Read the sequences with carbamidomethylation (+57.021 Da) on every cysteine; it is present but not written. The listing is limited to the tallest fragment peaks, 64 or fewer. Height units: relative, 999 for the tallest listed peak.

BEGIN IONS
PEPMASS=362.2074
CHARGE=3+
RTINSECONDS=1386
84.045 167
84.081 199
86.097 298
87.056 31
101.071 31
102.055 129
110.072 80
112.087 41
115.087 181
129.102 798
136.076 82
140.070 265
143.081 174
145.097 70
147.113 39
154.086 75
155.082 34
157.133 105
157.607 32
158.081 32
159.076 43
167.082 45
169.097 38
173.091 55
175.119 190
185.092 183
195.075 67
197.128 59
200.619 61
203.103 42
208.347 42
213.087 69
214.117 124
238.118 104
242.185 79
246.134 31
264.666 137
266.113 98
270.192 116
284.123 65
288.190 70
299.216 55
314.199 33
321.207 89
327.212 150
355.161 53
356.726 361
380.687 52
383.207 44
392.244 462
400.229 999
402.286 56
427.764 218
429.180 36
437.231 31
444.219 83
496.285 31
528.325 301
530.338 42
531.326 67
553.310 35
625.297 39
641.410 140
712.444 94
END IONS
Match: ETAAALKPQR (prob. 0.99)
Mods: none; Molecular formula: C46H81N15O15; Monoisotopic mass: 1083.6037 Da; Error: -3.0 ppm; Matched intensity: 61%; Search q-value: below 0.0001; From protein: Transmembrane protein (RAM_45270, A0A9R0P730); Measured neutral mass: 1083.600 Da
Fragment matches:
84.045	imm(E-H2O)
84.081	imm(K-NH3)
86.097	imm(L/I)
101.071	imm(Q)
102.055	a1
112.087	imm(R-NH3)
115.087	int. AA-CO
143.081	int. AA
145.097	int. TA-CO
155.082	int. TA-H2O
173.091	int. TA
175.119	y1
200.619	y3^2+
203.103	a2
213.087	b2-H2O
214.117	int. AAA
242.185	int. LK
264.666	y4^2+
284.123	b3-H2O
321.207	y5^2+
355.161	b4-H2O
356.726	y6^2+
383.207	y3-NH3
392.244	y7^2+
400.229	y3
427.764	y8^2+
528.325	y4
641.410	y5
712.444	y6

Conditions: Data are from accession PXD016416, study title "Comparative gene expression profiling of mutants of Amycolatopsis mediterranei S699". The analysed material came from Amycolatopsis mediterranei S699. Experimental condition: material: cells. Protease for the digest: trypsin. The instrument in this experiment was Q Exactive.